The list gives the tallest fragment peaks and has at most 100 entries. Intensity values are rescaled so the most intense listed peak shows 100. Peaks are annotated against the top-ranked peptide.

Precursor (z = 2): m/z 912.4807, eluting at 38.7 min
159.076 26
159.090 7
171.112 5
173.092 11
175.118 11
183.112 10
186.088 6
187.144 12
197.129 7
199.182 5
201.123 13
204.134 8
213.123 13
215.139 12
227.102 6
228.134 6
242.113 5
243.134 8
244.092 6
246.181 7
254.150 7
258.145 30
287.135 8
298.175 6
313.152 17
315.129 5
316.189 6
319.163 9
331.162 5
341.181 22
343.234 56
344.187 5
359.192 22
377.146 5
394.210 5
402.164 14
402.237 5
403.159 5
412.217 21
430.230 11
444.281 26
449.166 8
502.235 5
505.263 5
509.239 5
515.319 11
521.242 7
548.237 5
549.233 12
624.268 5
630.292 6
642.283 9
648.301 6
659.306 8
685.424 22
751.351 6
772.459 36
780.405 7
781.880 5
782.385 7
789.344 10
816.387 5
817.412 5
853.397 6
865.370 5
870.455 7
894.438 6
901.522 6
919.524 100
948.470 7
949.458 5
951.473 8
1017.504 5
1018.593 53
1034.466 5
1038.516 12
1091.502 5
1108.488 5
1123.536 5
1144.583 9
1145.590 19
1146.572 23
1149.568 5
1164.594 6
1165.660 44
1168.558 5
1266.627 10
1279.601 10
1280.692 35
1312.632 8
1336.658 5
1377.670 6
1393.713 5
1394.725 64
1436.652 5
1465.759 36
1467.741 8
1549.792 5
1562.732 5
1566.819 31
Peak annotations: [(246.18, "y(2) +VK"), (343.23, "y(3) +P"), (444.28, "y(4) +T"), (515.32, "y(5) +A"), (685.42, "y(7) +GL"), (772.46, "y(8) +S"), (919.52, "y(9) +F"), (1018.59, "y(10) +V"), (1165.66, "y(11) +F"), (1280.69, "y(12) +D"), (1394.73, "y(13) +N"), (1465.76, "y(14) +A"), (1566.82, "y(15) +T"), (159.08, "b(2) +SA"), (258.15, "b(3) +V"), (359.19, "b(4) +T"), (430.23, "b(5) +A"), (659.31, "b(7) +ND"), (901.52, "y(9)-18"), (1549.79, "y(15)-17"), (341.18, "b(4)-18"), (412.22, "b(5)-18"), (789.34, "b(8)-17"), (402.24, "a(5)"), (171.11, "int. AV"), (173.09, "int. TA"), (183.11, "int. VT-18"), (186.09, "int. AN"), (197.13, "int. PV"), (201.12, "int. VT"), (287.14, "int. TAN"), (298.18, "int. TPV"), (377.15, "int. NDF"), (394.21, "int. FVF"), (402.16, "int. TAND"), (509.24, "int. DFVF")]
Candidate peptides: {"SAVTANDFVFSGLATPVK": "99%"}
Modified residues: none
Elemental formula: C83H130N20O26
Calculated monoisotopic mass: 1822.9465 Da
Error: +0.2 ppm
Backbone bonds with an ion: 14 of 17
Neutral mass: 1822.947 Da
Cleavage: one end was not made by the enzyme

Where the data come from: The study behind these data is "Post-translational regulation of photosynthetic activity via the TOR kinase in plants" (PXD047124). Species of origin: Nicotiana benthamiana. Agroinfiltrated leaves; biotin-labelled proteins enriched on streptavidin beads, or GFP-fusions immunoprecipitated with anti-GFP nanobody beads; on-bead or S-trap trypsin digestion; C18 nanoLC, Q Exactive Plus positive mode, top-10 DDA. Recorded for this sample: material: leaf; treatment: biotin labelling; time: 30 min; extract: streptavidin enrichment of biotinylated proteins. The protease here was trypsin. The fragmentation method was HCD.